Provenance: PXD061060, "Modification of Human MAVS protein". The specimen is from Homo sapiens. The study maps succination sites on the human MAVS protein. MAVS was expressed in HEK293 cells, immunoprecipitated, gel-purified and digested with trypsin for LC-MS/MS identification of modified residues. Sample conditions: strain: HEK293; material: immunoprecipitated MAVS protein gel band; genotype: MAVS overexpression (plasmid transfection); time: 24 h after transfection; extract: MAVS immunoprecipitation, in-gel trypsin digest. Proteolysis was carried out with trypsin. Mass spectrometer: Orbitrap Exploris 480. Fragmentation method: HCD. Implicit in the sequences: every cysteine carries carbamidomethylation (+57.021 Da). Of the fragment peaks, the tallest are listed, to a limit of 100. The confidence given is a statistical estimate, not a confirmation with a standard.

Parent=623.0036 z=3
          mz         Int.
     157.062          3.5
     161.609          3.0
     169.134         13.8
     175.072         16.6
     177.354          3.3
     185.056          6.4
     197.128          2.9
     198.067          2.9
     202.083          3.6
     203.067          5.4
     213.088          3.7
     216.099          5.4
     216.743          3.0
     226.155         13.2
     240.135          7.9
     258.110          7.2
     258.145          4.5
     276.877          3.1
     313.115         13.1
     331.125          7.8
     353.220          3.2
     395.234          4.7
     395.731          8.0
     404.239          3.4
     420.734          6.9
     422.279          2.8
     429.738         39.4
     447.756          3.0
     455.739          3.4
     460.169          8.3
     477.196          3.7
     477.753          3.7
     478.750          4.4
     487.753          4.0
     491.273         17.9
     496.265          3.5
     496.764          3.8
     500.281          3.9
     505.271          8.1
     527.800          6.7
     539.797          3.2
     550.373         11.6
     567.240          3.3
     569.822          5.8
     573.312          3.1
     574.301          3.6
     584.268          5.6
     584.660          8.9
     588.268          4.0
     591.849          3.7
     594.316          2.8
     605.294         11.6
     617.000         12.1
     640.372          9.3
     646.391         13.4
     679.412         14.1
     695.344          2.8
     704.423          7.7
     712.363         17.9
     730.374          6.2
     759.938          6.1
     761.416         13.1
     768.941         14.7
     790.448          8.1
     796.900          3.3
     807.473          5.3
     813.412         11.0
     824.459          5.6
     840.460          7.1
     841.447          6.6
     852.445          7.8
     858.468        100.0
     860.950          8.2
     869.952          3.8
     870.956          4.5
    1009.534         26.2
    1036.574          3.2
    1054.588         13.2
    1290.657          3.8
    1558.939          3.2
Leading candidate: DSQEKPKPVPDKENKK, 99%
Formula: C80H135N23O28; Precursor error: +2.3 ppm; Explained intensity: 73%; Bonds covered: 13 of 15; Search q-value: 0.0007; Precursor neutral mass: 1865.989 Da; Order not shown by the fragments: K12-N14
Fragment matches:
169.134	int. PV-CO
175.072	a2
185.056	b2-H2O
197.128	int. PV
203.067	b2
213.088	int. PD
216.099	int. SQ
226.155	int. KP
240.135	int. EK-H2O
258.110	int. QE
258.145	int. EK
313.115	b3-H2O
331.125	b3
420.734	y7-H2O++
422.279	int. PKPV
429.738	y7++
455.739	b8++
460.169	b4
496.265	b9-H2O++
496.764	b9-H2O++ iso1
500.281	y4-H2O
505.271	b9++
527.800	y9++
584.268	int. PDKEN
584.660	y15+++
588.268	b5
591.849	y10++
617.000	precursor-H2O+++
640.372	y11++
646.391	y5
704.423	y12++
712.363	int. PDKENK
759.938	y13-H2O++
761.416	y6
768.941	y13++
796.900	b14++
813.412	b7
824.459	y14-NH3++
840.460	y7-H2O
841.447	y7-NH3
858.468	y7
860.950	b15++
1009.534	b9
1036.574	y9-H2O
1054.588	y9